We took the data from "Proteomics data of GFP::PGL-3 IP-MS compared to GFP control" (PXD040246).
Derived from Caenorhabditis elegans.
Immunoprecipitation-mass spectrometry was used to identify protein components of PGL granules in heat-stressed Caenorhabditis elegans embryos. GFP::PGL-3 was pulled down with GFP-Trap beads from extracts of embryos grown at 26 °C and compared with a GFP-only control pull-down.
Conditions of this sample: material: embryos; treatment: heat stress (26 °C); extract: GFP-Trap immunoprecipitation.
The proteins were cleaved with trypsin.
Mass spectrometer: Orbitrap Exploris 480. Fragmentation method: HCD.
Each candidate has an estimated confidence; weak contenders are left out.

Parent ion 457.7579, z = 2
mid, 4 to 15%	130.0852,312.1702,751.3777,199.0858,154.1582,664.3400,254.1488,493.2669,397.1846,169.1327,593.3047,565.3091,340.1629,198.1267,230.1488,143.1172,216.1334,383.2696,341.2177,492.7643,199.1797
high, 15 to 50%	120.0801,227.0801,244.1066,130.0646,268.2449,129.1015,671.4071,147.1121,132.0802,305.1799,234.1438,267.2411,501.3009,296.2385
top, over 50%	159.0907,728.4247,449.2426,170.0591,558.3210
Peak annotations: 147.11 y1; 234.14 y2; 305.18 y3; 501.30 y5; 558.32 y6; 671.41 y7; 728.42 y8; 244.11 b2; 129.10 y1-H2O; 130.09 y1-NH3; 216.13 y2-H2O; 449.24 prec-NH3++; 254.15 GPV internal; 159.09 imm(W)
ID: WGLGPVASK
Confidence: 99%
Elemental formula: C43H67N11O11 | Monoisotopic mass: 913.5022 Da | Bond coverage: 7 of 8 | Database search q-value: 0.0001 | From protein: Putative H/ACA ribonucleoprotein complex subunit 4 (dkc-1, O17919) | Position in protein: 368-376 | Neutral mass: 913.501 Da